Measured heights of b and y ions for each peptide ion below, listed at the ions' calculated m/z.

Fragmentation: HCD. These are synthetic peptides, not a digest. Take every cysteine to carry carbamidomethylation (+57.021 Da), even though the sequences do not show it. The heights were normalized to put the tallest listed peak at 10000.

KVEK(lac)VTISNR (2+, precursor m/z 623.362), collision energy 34
175.119|2794 <y1>
228.171|2472 <b2>
289.162|937 <y2>
357.213|1681 <b3>
376.194|3845 <y3>
489.278|2601 <y4>
557.329|995 <b4>
590.326|10000 <y5>
689.394|7410 <y6>
757.445|259 <b6>
889.510|4671 <y7>
1018.553|7801 <y8>
1117.621|3047 <y9>

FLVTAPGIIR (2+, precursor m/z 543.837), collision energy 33
175.119|910 <y1>
261.160|6084 <b2>
278.184|825 <y5 2+>
288.203|233 <y2>
313.703|165 <y6 2+>
360.228|379 <b3>
401.287|65 <y3>
458.309|347 <y4>
461.276|176 <b4>
532.313|62 <b5>
555.361|6431 <y5>
626.398|3059 <y6>
727.446|10000 <y7>
826.515|9878 <y8>
939.599|622 <y9>

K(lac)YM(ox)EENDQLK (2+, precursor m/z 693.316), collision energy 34
147.113|6821 <y1>
260.197|3071 <y2>
364.187|6079 <b2>
388.255|2998 <y3>
438.209|282 <y7 2+>
499.692|334 <b7 2+>
503.282|2734 <y4>
511.222|3320 <b3>
511.727|641 <y8 2+>
593.258|497 <y9 2+>
617.325|4175 <y5>
640.265|495 <b4>
746.368|4258 <y6>
769.307|930 <b5>
875.411|8667 <y7>
883.350|370 <b6>
998.377|754 <b7>
1022.446|10000 <y8>
1185.509|4849 <y9>

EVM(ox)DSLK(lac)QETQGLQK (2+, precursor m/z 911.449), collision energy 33
147.113|1888 <y1>
229.118|2241 <b2>
376.154|2012 <b3>
445.277|5386 <y4>
573.336|1537 <y5>
674.383|4121 <y6>
803.426|3877 <y7>
931.484|6675 <y8>
1131.600|10000 <y9>
1244.684|3113 <y10>
1331.717|3357 <y11>
1446.743|3145 <y12>

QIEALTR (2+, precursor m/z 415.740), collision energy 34
175.119|10000 <y1>
242.150|1088 <b2>
276.167|964 <y2>
371.193|1125 <b3>
389.251|1056 <y3>
460.288|1495 <y4>
589.330|3511 <y5>
702.414|310 <y6>

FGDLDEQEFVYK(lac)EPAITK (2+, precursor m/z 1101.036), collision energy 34
147.113|1356 <y1>
205.097|729 <b2>
248.160|2795 <y2>
320.124|7363 <b3>
361.245|1440 <y3>
433.208|479 <b4>
529.334|10000 <y5>
548.235|1694 <b5>
658.377|1777 <y6>
677.278|464 <b6>
858.493|2031 <y7>
934.379|580 <b8>
1021.556|3232 <y8>
1081.447|520 <b9>
1120.625|1415 <y9>
1267.693|1532 <y10>
1396.736|1020 <y11>
1524.794|569 <y12>

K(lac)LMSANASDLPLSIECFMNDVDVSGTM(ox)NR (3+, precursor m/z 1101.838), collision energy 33
175.119|10000 <y1>
314.207|3538 <b2>
681.298|5449 <y6>
895.394|2822 <y8>
990.456|2549 <b9>
994.462|3181 <y9>

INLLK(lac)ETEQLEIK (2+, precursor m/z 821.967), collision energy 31
147.113|1630 <y1>
228.134|10000 <b2>
260.197|1478 <y2>
341.218|6279 <b3>
389.239|922 <y3>
454.302|402 <b4>
502.324|781 <y4>
507.279|64 <b8 2+>
571.309|154 <b9 2+>
595.319|773 <y9 2+>
630.382|828 <y5>
651.861|75 <y10 2+>
654.419|334 <b5>
708.403|89 <y11 2+>
748.914|164 <b12 2+>
759.425|515 <y6>
783.461|362 <b6>
860.472|1746 <y7>
884.509|21 <b7>
989.515|3208 <y8>
1013.551|147 <b8>
1141.610|216 <b9>
1189.631|5166 <y9>
1302.715|2080 <y10>
1415.799|723 <y11>
1529.842|39 <y12>

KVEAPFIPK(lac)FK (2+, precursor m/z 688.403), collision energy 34
147.113|1240 <y1>
228.171|714 <b2>
294.181|785 <y2>
357.213|595 <b3>
428.250|977 <b4>
474.781|212 <y7 2+>
494.297|396 <y3>
591.350|10000 <y4>
672.372|220 <b6>
704.434|750 <y5>
785.456|1178 <b7>
851.503|310 <y6>
948.555|4458 <y7>
1019.592|1414 <y8>
1082.625|271 <b9>
1148.635|2051 <y9>
1247.703|807 <y10>